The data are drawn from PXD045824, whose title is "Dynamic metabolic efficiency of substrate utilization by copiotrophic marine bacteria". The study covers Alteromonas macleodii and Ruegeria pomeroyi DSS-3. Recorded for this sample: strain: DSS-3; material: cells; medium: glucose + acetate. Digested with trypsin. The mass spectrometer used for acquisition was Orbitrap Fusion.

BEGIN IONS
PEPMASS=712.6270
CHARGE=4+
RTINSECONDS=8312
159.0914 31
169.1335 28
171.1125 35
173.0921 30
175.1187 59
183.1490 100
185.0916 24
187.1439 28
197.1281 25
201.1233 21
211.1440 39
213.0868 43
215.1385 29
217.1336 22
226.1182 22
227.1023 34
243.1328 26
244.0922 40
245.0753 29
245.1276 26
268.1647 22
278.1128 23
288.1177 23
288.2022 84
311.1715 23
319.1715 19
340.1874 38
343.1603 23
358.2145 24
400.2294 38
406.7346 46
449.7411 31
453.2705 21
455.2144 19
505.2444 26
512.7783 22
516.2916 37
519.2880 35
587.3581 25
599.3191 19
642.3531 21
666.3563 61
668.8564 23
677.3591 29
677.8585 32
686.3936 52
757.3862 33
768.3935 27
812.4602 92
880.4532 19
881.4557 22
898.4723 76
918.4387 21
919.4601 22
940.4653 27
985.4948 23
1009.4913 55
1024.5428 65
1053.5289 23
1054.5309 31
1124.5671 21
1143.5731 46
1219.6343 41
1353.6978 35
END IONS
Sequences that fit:
1. TAPEILWELGADVVPIGTSPDGLNINR (confidence 90%)
Modified residues: none; Theoretical neutral mass: 2846.4814 Da; Share of listed intensity explained: 32%; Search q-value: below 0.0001; Protein: Phosphoglucosamine mutase (glmM, Q5LTP9); Position in protein: 189-215; Measured neutral mass: 2846.479 Da; Order not shown by the fragments: T1-A2, P3-V14, P15-I16, G17-T18, P20-D21, G22-L23, N24-N26
Fragment matches:
m/z 159.0914: imm(W)
m/z 173.0921: b2
m/z 175.1187: y1
m/z 244.0922: internal-GAD
m/z 268.1647: internal-PIG
m/z 340.1874: internal-PEI
m/z 343.1603: internal-GADV
m/z 449.7411: y8++
m/z 453.2705: internal-PEIL
m/z 516.2916: y4
m/z 677.3591: y13++
m/z 677.8585: y13++ isotope
m/z 686.3936: y6
m/z 768.3935: internal-PEILWE
m/z 880.4532: y8-H2O
m/z 881.4557: y8-NH3
m/z 898.4723: y8
m/z 985.4948: y9
m/z 1143.5731: y11
m/z 1353.6978: y13